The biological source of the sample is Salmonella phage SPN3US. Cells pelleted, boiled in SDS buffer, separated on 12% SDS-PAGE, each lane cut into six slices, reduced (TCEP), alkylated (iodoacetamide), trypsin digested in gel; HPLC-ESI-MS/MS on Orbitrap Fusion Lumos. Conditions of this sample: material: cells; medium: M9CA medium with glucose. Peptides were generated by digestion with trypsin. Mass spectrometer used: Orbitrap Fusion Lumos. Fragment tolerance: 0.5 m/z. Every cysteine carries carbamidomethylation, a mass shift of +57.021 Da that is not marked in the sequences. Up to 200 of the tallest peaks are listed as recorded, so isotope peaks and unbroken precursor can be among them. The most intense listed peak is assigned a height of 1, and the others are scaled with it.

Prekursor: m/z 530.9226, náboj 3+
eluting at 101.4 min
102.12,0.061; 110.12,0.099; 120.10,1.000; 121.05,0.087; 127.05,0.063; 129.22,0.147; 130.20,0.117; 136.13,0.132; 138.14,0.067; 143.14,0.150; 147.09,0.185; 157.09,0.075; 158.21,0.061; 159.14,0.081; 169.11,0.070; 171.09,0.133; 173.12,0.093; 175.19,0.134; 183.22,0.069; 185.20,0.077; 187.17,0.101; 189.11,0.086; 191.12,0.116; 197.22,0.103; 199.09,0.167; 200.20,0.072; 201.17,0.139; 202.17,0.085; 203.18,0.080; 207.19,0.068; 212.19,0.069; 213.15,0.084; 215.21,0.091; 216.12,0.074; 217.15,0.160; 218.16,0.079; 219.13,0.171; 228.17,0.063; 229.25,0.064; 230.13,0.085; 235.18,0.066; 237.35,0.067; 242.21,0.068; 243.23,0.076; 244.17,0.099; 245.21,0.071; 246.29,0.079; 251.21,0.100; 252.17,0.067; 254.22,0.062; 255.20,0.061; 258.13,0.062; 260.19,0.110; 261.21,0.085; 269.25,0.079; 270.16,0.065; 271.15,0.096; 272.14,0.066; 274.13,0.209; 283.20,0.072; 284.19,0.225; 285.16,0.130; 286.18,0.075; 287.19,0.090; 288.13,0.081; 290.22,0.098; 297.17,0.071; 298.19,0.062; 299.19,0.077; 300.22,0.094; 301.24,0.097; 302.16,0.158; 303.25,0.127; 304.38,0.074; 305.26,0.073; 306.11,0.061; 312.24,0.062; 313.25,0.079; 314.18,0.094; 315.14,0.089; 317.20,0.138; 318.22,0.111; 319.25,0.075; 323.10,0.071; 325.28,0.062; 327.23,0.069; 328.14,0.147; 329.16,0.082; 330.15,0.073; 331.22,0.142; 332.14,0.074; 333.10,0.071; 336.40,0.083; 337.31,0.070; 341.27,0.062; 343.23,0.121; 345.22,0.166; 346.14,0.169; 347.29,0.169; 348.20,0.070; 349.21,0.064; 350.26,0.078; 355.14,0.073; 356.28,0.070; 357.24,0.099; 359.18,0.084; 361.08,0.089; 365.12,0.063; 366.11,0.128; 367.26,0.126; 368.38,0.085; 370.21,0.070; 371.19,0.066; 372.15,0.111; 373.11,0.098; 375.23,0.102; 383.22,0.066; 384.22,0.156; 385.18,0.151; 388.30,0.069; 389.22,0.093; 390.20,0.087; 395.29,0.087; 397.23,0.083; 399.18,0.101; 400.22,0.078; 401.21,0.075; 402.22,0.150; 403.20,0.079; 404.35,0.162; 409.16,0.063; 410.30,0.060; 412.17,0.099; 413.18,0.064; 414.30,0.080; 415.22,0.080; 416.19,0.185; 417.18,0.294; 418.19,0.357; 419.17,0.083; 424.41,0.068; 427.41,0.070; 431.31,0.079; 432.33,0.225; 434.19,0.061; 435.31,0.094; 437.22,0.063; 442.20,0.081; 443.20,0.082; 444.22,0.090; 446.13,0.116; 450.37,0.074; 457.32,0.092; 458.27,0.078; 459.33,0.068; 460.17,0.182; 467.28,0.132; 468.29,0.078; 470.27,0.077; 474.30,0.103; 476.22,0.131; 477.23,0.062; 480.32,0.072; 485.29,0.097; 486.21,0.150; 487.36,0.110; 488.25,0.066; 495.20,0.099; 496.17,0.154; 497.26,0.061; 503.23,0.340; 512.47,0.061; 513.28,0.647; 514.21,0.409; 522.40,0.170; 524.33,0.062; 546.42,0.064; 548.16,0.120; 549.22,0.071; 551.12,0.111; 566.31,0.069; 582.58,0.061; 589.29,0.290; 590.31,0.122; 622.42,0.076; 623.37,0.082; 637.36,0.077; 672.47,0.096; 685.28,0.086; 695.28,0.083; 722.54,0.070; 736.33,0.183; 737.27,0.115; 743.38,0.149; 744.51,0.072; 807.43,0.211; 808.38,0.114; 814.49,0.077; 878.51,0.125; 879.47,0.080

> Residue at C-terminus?
K, that is, lysine.

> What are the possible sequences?
ESFAMFAAM(+15.99)LESLK
Reliability: almost certain

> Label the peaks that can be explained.
mz,ion
120.10,immonium F
513.28,y9²⁺
589.29,y5
807.43,y7
147.09,y1
736.33,y6
347.29,y3
404.35,y7²⁺
217.15,b2
476.22,y4
878.51,y8
590.31,y5 M+1
808.38,y7 M+1
260.19,y2
435.31,b4
189.11,a2
879.47,y8 M+1
566.31,b5

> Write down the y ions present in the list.
y1, y2, y3, y4, y5, y6, y7, y8 and y9.

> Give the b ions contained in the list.
b2, b4 and b5.